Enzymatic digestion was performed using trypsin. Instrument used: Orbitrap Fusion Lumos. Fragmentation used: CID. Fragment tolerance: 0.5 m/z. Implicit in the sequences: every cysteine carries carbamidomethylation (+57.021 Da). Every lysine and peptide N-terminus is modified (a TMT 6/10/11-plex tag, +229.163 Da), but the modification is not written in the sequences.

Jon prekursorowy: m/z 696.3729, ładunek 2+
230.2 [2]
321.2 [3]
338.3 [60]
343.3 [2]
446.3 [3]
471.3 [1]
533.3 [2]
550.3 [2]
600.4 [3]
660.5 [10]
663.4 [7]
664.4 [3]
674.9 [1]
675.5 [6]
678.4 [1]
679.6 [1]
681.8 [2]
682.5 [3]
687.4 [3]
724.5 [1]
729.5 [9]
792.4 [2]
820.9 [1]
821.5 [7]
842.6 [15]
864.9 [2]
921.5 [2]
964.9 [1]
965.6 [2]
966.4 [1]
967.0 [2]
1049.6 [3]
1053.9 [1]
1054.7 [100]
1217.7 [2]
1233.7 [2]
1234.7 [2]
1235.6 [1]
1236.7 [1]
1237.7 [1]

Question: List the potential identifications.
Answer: IQEEIPDYR
P(correct): 99%

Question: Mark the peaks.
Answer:
m/z 321.2: y2-17
m/z 338.3: y2
m/z 533.3: y4-17
m/z 600.4: b3
m/z 663.4: y5
m/z 664.4: y5 iso1
m/z 687.4: precursor-18^2+
m/z 729.5: b4
m/z 792.4: y6
m/z 842.6: b5
m/z 1049.6: y8
m/z 1054.7: b7
m/z 1217.7: b8